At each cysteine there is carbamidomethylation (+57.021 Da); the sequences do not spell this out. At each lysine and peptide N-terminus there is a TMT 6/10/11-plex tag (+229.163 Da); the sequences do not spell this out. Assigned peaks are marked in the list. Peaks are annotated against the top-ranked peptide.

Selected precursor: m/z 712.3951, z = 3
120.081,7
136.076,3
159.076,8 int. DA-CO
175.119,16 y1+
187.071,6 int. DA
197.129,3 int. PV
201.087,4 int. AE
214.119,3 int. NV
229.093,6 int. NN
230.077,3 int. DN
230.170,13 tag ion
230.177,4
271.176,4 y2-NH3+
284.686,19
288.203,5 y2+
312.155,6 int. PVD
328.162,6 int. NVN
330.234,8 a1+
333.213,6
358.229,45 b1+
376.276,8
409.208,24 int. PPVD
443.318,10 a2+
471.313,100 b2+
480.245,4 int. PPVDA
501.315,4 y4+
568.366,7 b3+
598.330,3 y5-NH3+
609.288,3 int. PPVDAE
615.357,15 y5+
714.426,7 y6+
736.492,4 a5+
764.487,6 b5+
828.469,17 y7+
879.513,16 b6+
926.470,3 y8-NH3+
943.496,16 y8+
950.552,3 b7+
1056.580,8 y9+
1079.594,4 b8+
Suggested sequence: QLPPVDAELDNVNNVLR (prob. 0.99)
Modified residues: only the fixed ones
Molecular formula: C90[13C]4H156N25[15N]O30
Share of listed intensity explained: 89%
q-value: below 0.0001
Neutral mass: 2134.163 Da
Residues whose order the peaks leave open: P4-V5, N14-V15

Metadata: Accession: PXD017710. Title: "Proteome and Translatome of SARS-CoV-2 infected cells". The sample was obtained from Homo sapiens. Recorded for this sample: run type: fraction series; material: cells; fraction: 3. Digestion protease: trypsin. Mass spectrometer: Q Exactive HF. Fragmentation method: HCD.